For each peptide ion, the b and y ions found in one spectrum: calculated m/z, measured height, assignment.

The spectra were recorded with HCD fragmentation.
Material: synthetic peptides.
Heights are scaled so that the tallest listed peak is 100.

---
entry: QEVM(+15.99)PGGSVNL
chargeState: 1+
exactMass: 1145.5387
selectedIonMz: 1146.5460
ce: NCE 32
ions:
  246.145: 5  # y2
  258.108: 9  # b2
  345.213: 2  # y3
  357.177: 14  # b3
  504.212: 11  # b4
  643.341: 100  # y7
  658.286: 1  # b6
  715.308: 3  # b7
  790.376: 5  # y8
  802.340: 3  # b8
  889.445: 1  # y9
  901.408: 1  # b9
  1015.451: 2  # b10

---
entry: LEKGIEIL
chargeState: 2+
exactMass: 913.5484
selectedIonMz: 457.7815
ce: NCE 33
ions:
  132.102: 100  # y1
  243.134: 17  # b2
  245.186: 17  # y2
  335.692: 6  # b6++
  371.229: 8  # b3
  428.250: 49  # b4
  541.334: 40  # b5
  670.377: 78  # b6
  672.429: 13  # y6
  783.461: 16  # b7
  801.472: 5  # y7

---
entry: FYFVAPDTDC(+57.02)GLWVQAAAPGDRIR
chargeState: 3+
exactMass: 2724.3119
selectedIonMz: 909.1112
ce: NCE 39
ions:
  175.119: 19  # y1
  288.203: 11  # y2
  311.139: 100  # b2
  357.206: 2  # y6++
  444.304: 26  # y3
  458.207: 19  # b3
  527.791: 2  # y10++
  577.325: 3  # y11++
  670.365: 8  # y12++
  713.405: 8  # y6
  755.418: 5  # y14++
  784.442: 2  # y7
  835.433: 45  # y15++
  855.480: 3  # y8
  892.947: 4  # y16++
  926.517: 4  # y9
  943.471: 27  # y17++
  1000.984: 8  # y18++
  1049.510: 25  # y19++
  1054.575: 4  # y10
  1085.029: 11  # y20++
  1134.563: 5  # y21++
  1153.644: 5  # y11
  1208.097: 3  # y22++
  1339.723: 2  # y12

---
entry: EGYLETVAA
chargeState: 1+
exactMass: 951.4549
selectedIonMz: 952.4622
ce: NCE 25
ions:
  161.092: 6  # y2
  260.160: 9  # y3
  350.135: 70  # b3
  361.208: 9  # y4
  463.219: 70  # b4
  490.251: 9  # y5
  592.261: 88  # b5
  693.309: 94  # b6
  792.377: 100  # b7
  863.415: 58  # b8

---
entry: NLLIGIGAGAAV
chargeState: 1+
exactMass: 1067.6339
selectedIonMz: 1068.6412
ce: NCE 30
ions:
  189.123: 4  # y2
  228.134: 47  # b2
  260.160: 2  # y3
  317.182: 4  # y4
  341.218: 100  # b3
  388.219: 3  # y5
  445.241: 14  # y6
  454.302: 25  # b4
  511.324: 60  # b5
  558.325: 7  # y7
  615.346: 15  # y8
  624.408: 17  # b6
  681.429: 6  # b7
  728.430: 7  # y9
  752.466: 8  # b8
  809.488: 8  # b9
  841.514: 2  # y10
  880.525: 8  # b10
  951.562: 5  # b11